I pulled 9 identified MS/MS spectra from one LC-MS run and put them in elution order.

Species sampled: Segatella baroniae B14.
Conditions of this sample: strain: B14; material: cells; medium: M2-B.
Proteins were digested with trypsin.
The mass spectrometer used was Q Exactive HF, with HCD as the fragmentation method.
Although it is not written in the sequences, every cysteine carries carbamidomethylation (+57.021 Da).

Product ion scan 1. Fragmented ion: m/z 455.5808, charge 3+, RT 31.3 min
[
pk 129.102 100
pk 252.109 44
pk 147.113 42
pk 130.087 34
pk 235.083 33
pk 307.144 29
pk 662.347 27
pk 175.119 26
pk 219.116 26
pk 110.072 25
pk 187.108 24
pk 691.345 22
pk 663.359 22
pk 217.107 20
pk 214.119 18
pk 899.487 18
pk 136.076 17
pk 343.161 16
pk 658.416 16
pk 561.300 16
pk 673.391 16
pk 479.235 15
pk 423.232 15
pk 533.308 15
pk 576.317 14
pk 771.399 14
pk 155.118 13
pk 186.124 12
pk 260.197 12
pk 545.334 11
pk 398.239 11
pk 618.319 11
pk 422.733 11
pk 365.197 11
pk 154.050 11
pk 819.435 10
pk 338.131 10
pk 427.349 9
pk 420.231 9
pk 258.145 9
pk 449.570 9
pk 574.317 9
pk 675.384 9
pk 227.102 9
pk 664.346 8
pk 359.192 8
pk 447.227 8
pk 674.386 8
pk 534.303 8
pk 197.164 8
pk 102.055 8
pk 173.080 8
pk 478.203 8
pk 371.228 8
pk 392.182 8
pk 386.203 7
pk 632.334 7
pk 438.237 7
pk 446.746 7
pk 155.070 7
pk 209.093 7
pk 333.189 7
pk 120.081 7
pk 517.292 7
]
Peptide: KSDTIKDGVICK via the M+1 peak
P(correct): 99%
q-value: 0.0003
Measured neutral mass: 1363.721 Da (M+1 peak)
Ion assignments: 129.102 is y1-H2O, 147.113 is y1, 130.087 is y1-NH3, 307.144 is y2, 691.345 is y6, 673.391 is b6, 576.317 is y5, 618.319 is y11++, 819.435 is y7, 420.231 is y3, 449.570 is prec-NH3+++, 517.292 is y9++

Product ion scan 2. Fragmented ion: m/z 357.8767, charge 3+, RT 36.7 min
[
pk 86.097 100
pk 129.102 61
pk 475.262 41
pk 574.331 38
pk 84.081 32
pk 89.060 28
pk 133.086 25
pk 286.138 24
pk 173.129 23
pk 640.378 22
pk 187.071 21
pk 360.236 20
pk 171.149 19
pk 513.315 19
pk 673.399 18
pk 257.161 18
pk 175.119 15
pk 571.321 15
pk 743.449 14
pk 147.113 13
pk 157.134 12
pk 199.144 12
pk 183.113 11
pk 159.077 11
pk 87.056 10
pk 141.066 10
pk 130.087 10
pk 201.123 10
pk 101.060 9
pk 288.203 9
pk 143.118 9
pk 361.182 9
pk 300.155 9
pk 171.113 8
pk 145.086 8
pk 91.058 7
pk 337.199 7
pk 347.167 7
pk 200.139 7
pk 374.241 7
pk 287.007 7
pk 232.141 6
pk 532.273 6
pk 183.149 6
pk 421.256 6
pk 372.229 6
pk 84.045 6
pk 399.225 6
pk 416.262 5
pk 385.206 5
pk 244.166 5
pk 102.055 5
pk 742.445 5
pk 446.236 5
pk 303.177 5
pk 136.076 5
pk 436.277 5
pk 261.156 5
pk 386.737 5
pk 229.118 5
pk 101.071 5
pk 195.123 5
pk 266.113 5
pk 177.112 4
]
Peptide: LGEVVVN(+0.98)GRK
P(correct): 99%
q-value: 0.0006
Measured neutral mass: 1070.608 Da
Ion assignments: 86.097 is imm(L/I), 129.102 is y1-H2O, 475.262 is y4, 574.331 is y5, 84.081 is imm(K-NH3), 286.138 is GEV internal, 360.236 is y3, 673.399 is y6, 147.113 is y1, 130.087 is y1-NH3, 143.118 is a2, 300.155 is b3, 171.113 is b2, 337.199 is y6++, 84.045 is imm(E-H2O), 399.225 is b4, 385.206 is GEVV internal, 102.055 is imm(E), 386.737 is y7++

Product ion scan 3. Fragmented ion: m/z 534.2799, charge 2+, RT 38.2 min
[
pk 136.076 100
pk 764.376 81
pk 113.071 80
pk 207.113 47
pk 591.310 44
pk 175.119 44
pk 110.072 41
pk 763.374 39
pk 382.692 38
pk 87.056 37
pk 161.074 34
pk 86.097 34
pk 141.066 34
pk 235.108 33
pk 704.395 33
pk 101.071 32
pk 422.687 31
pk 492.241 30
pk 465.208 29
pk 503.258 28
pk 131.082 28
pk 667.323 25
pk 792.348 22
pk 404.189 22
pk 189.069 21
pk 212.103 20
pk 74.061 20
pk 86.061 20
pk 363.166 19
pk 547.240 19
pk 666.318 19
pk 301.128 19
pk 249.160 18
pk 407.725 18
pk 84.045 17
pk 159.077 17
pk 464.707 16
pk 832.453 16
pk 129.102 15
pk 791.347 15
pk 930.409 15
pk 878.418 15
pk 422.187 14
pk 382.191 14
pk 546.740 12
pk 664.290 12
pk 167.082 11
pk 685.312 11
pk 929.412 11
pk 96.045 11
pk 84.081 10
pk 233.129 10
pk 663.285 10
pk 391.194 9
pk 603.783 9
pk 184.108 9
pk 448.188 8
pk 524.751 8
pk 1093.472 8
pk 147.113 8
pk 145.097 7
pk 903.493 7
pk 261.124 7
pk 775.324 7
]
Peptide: YAQIVTSER via the M+1 peak
P(correct): 99%
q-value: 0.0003
Measured neutral mass: 1066.545 Da (M+1 peak)
Ion assignments: 136.076 is imm(Y), 207.113 is a2, 591.310 is y5, 175.119 is y1, 86.097 is imm(L/I), 235.108 is b2, 704.395 is y6, 101.071 is imm(Q), 492.241 is y4, 74.061 is imm(T), 363.166 is b3, 407.725 is y7-H2O++, 84.045 is imm(E-H2O), 832.453 is y7, 391.194 is y3, 903.493 is y8

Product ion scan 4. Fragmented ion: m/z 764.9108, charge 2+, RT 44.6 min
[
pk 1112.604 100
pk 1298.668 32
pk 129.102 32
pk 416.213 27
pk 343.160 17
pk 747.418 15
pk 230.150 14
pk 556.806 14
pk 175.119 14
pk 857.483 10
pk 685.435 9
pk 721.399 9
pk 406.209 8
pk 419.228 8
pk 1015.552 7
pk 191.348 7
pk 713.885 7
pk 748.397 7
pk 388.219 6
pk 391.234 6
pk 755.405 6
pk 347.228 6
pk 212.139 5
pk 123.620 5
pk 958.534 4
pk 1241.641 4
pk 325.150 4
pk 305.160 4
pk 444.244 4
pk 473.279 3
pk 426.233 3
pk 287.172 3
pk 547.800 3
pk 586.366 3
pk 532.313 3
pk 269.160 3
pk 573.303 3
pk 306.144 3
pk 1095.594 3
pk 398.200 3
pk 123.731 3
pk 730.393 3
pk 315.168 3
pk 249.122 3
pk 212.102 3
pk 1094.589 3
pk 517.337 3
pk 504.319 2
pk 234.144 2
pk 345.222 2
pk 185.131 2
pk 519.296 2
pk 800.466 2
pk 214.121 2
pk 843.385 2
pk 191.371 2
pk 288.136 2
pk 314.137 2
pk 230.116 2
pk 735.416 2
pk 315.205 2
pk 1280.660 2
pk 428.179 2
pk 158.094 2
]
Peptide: TKGEPGTGDVIQAVR via the M+1 peak
P(correct): 99%
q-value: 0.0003
Measured neutral mass: 1527.807 Da (M+1 peak)
Ion assignments: 1112.604 is y11, 1298.668 is y13, 416.213 is b4, 230.150 is b2, 556.806 is y11++, 175.119 is y1, 857.483 is y8, 685.435 is y6, 1015.552 is y10, 713.885 is y14++, 388.219 is a4, 755.405 is prec-H2O++, 212.139 is b2-H2O, 958.534 is y9, 1241.641 is y12, 473.279 is y4, 287.172 is b3, 547.800 is y11-H2O++, 586.366 is y5, 269.160 is b3-H2O, 1095.594 is y11-H2O iso1, 398.200 is b4-H2O, 315.168 is KGE internal, 1094.589 is y11-H2O, 345.222 is y3, 800.466 is y7, 843.385 is b9, 1280.660 is y13-H2O, 428.179 is PGTGD internal, 158.094 is y1-NH3

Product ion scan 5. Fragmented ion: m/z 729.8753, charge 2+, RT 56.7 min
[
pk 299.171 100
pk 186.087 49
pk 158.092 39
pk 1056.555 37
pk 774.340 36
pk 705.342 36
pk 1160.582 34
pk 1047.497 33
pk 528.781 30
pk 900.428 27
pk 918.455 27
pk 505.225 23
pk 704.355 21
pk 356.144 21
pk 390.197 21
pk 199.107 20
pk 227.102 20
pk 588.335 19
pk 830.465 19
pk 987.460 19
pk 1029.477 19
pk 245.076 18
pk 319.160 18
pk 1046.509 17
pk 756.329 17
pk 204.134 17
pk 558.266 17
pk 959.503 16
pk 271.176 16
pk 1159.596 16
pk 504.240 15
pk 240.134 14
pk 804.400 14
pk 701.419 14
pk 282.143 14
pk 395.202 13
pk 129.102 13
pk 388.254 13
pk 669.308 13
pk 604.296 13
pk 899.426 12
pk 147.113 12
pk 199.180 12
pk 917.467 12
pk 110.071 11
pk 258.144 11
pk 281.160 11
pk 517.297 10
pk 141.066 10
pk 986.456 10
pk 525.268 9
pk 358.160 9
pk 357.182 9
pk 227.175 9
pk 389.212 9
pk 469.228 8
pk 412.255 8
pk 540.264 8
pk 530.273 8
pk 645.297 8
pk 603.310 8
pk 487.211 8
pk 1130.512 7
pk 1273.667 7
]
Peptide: NALLENVTVDAN(+0.98)GK
P(correct): 98%
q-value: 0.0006
Measured neutral mass: 1457.736 Da
Ion assignments: 299.171 is b3, 186.087 is b2, 158.092 is a2, 705.342 is y7, 1160.582 is y11, 1047.497 is y10, 918.455 is y9, 505.225 is y5, 390.197 is y4, 1029.477 is y10-H2O, 319.160 is y3, 204.134 is y2, 271.176 is a3, 804.400 is y8, 282.143 is b3-NH3, 129.102 is y1-H2O, 604.296 is y6, 147.113 is y1, 199.180 is LL-CO internal, 281.160 is b3-H2O, 227.175 is LL internal, 412.255 is b4, 487.211 is y5-H2O, 1273.667 is y12

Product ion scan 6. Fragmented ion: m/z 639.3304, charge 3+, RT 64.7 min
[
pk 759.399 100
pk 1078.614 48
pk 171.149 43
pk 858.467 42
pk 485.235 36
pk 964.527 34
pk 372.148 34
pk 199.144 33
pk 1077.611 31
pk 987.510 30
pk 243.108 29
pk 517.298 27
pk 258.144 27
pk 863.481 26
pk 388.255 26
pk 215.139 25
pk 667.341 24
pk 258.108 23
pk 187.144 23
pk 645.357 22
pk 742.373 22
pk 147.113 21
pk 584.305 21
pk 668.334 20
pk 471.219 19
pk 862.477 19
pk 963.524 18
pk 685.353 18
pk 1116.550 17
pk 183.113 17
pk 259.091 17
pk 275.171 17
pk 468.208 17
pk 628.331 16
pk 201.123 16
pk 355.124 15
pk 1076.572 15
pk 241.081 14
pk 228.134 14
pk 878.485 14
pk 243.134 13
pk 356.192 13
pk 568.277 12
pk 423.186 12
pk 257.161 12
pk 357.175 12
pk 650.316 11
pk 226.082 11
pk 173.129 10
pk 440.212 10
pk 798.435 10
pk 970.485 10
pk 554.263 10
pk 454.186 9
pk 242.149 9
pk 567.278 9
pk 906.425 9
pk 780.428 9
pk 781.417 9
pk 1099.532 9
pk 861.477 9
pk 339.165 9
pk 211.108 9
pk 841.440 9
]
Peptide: LNQEVTLEEVNQELQK via the M+2 peak
P(correct): 99%
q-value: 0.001
Measured neutral mass: 1914.969 Da (M+2 peak)
Ion assignments: 759.399 is y6, 858.467 is y7, 485.235 is b4, 372.148 is NQE internal, 987.510 is y8, 243.108 is NQ internal, 517.298 is y4, 258.144 is y2-NH3, 388.255 is y3, 215.139 is TL internal, 667.341 is b6-H2O, 258.108 is QE internal, 187.144 is TL-CO internal, 645.357 is y5, 742.373 is y6-NH3, 147.113 is y1, 584.305 is b5, 471.219 is NQEV internal, 685.353 is b6, 1116.550 is y9, 183.113 is VT-H2O internal, 259.091 is EE internal, 275.171 is y2, 468.208 is b4-NH3, 628.331 is y5-NH3, 201.123 is VT internal, 241.081 is EE-H2O internal, 228.134 is b2, 243.134 is LE internal, 356.192 is b3, 568.277 is b5-NH3 iso1, 257.161 is y2-H2O, 357.175 is QEV internal, 173.129 is VT-CO internal, 798.435 is b7, 970.485 is y8-NH3, 242.149 is LQ internal, 567.278 is b5-NH3, 780.428 is b7-H2O, 1099.532 is y9-NH3, 339.165 is b3-NH3, 211.108 is b2-NH3, 841.440 is y7-NH3

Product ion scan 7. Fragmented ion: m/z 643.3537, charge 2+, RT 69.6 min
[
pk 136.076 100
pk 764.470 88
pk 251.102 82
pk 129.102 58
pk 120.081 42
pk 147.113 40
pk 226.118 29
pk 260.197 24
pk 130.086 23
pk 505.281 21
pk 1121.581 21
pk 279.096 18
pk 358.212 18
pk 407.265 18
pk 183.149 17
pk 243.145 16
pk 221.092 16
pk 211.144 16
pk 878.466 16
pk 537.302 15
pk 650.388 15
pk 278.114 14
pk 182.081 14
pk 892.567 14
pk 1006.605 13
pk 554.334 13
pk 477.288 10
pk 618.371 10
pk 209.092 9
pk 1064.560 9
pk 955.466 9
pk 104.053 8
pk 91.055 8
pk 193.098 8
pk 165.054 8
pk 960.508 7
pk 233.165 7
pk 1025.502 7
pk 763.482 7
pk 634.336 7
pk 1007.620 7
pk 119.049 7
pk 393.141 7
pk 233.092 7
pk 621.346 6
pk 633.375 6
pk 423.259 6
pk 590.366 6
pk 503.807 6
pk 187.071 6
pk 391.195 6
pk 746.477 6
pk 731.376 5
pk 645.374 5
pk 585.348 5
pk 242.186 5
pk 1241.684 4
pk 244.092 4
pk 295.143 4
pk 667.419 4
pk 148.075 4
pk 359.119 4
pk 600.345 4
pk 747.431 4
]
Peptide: DYNKPLFFLK via the M+1 peak
P(correct): 99%
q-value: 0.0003
Measured neutral mass: 1284.693 Da (M+1 peak)
Ion assignments: 136.076 is imm(Y), 764.470 is y6, 251.102 is a2, 129.102 is y1-H2O, 120.081 is imm(F), 147.113 is y1, 260.197 is y2, 130.086 is y1-NH3, 505.281 is PLFF internal, 279.096 is b2, 358.212 is PLF internal, 407.265 is y3, 183.149 is PL-CO internal, 243.145 is NK internal, 211.144 is PL internal, 537.302 is y4-NH3, 650.388 is y5-NH3, 278.114 is YN internal, 892.567 is y7, 1006.605 is y8, 554.334 is y4, 1025.502 is b8, 634.336 is prec-NH3++, 393.141 is b3, 503.807 is y8++, 731.376 is b6, 242.186 is y2-H2O, 295.143 is FF internal, 667.419 is y5

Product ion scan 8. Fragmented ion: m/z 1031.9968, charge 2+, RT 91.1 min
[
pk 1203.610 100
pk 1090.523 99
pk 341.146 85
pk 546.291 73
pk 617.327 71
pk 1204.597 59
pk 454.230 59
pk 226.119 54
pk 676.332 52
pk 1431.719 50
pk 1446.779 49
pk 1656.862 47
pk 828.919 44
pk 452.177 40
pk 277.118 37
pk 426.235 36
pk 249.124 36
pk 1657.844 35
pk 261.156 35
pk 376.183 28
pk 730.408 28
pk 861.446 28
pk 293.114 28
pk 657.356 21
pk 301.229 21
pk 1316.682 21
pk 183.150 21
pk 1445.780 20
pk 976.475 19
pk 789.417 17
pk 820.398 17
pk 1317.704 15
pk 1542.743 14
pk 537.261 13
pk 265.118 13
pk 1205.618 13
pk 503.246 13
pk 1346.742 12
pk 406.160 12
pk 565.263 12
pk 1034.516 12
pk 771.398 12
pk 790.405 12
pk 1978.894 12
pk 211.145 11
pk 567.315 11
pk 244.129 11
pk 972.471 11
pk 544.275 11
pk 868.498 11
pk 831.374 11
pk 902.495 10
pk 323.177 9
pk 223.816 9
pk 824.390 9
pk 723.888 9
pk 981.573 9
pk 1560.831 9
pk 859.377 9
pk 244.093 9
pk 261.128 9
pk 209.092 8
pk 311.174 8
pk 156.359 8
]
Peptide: FEEPQDIINDMLAGLDNK via the M+1 peak
P(correct): 99%
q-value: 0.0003
Measured neutral mass: 2061.979 Da (M+1 peak)
Ion assignments: 1203.610 is y11, 1090.523 is y10, 341.146 is PQD internal, 546.291 is y5, 617.327 is y6, 454.230 is PQDI internal, 226.119 is PQ internal, 1431.719 is y13, 828.919 is y15++, 277.118 is b2, 249.124 is a2, 261.156 is y2, 376.183 is y3, 730.408 is y7, 861.446 is y8, 1316.682 is y12, 976.475 is y9, 820.398 is y15-NH3++, 1542.743 is y14-NH3, 406.160 is b3, 771.398 is y14-H2O++, 567.315 is PQDII internal, 244.129 is y2-NH3, 972.471 is b8, 859.377 is b7, 244.093 is QD internal

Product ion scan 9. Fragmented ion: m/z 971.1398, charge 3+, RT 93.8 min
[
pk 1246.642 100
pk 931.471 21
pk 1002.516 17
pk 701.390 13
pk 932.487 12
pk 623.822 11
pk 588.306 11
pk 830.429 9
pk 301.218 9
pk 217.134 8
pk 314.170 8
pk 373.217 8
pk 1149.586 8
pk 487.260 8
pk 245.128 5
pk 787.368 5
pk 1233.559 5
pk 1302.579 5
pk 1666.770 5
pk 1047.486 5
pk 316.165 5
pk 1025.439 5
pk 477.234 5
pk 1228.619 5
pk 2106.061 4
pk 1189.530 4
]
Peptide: ALEYYFLM(+15.99)DAFGNIPFATELTNPTR via the M+1 peak
P(correct): 98%
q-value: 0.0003
Measured neutral mass: 2910.398 Da (M+1 peak)
Ion assignments: 1246.642 is y11, 931.471 is y8, 1002.516 is y9, 701.390 is y6, 623.822 is y11++, 588.306 is y5, 830.429 is y7, 217.134 is PF-CO internal, 314.170 is b3, 373.217 is y3, 1149.586 is y10, 487.260 is y4, 245.128 is PF internal, 787.368 is b6, 1233.559 is b10, 1047.486 is b8, 316.165 is PFA internal, 477.234 is b4, 1228.619 is y11-H2O